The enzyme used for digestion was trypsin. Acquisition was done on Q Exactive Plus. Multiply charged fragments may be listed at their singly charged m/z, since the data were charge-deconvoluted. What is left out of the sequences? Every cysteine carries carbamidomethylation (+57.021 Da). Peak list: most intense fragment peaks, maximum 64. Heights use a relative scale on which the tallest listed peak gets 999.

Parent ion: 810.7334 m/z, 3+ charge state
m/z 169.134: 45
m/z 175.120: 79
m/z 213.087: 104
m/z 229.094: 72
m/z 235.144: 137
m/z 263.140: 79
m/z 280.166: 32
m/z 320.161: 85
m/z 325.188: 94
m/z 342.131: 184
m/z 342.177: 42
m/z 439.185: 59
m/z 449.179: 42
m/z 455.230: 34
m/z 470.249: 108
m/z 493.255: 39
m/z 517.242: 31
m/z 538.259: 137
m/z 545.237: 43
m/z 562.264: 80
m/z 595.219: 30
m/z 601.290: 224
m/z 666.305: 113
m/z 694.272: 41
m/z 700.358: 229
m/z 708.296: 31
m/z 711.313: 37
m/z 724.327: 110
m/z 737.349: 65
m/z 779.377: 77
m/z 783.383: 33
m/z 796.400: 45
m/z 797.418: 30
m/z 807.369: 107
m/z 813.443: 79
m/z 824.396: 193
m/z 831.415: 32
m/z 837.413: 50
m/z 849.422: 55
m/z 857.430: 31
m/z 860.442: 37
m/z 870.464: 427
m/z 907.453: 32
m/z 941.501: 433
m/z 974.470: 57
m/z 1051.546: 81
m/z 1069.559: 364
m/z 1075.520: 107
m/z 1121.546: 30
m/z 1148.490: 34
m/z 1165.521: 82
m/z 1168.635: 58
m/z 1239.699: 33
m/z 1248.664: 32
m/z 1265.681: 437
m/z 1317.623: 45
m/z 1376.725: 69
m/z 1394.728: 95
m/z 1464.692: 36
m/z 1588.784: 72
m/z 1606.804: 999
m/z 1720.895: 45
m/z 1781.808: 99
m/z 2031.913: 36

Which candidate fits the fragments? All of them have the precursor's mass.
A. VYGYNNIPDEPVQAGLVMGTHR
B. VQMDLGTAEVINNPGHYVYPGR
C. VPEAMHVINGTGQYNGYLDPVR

A
Matched ions (b and y): 18 for A, 1 for B and 1 for C.

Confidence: 99%
Ion assignments: 175.12 [y1+] | 470.25 [y4+] | 601.29 [y5+] | 700.36 [y6+] | 813.44 [y7+] | 870.46 [y8+] | 941.50 [y9+] | 1069.56 [y10+] | 1168.64 [y11+] | 1265.68 [y12+] | 1394.73 [y13+] | 1606.80 [y15+] | 860.44 [y16++] | 263.14 [b2+] | 320.16 [b3+] | 711.31 [b6+] | 824.40 [b7+] | 1165.52 [b10+] | 1051.55 [y10-H2O+] | 1248.66 [y12-NH3+] | 1376.73 [y13-H2O+] | 1588.78 [y15-H2O+] | 1075.52 [y20-H2O++] | 807.37 [b7-NH3+] | 1148.49 [b10-NH3+] | 235.14 [a2+] | 796.40 [a7+] | 213.09 [internal PD] | 229.09 [internal NN] | 325.19 [internal NIP] | 342.13 [internal PDE] | 342.18 [internal NNI] | 439.19 [internal PDEP] | 449.18 [internal GYNN]